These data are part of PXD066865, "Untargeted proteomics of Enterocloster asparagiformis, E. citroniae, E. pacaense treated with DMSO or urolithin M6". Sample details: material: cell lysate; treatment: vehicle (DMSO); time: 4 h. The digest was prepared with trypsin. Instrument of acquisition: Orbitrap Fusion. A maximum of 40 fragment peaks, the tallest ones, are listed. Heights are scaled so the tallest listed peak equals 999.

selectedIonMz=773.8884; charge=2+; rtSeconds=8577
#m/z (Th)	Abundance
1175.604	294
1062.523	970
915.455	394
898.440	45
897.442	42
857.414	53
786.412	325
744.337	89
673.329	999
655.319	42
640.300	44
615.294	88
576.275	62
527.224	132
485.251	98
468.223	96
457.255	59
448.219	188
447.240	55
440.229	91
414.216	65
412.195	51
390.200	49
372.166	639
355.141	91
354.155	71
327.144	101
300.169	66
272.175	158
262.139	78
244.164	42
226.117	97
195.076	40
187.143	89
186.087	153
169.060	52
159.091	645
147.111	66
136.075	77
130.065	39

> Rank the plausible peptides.
1. ANWLFELPQWDK, 0.99

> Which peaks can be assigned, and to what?
y1 147.111, y2 262.139, y3 448.219, y4 576.275, y5 673.329, y6 786.412, y7 915.455, y8 1062.523, y9 1175.604, b2 186.087, b3 372.166, b4 485.251, y5-H2O 655.319, y7-H2O 897.442, b2-NH3 169.060, b3-H2O 354.155, b3-NH3 355.141, b4-NH3 468.223, b5-NH3 615.294, b6-NH3 744.337, b7-NH3 857.414, a4 457.255, internal PQ 226.117, internal WL-CO 272.175, internal WL 300.169, internal LFE 390.200, internal PQW 412.195, internal WLF 447.240, internal PQWD 527.224, Imm-W 159.091, y7-H2O iso1 898.440

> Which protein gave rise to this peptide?
SEC-C domain-containing protein (CLOSTASPAR_04402, C0D556, [Clostridium] asparagiforme), residues 133 to 144.

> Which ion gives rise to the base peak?
The ion observed at m/z 673.329 is y5. It represents the last 5 residues (PQWDK), charge 1+.

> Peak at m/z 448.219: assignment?
Ion y3 is the peak at m/z 448.219: the last 3 residues (WDK), charge 1+.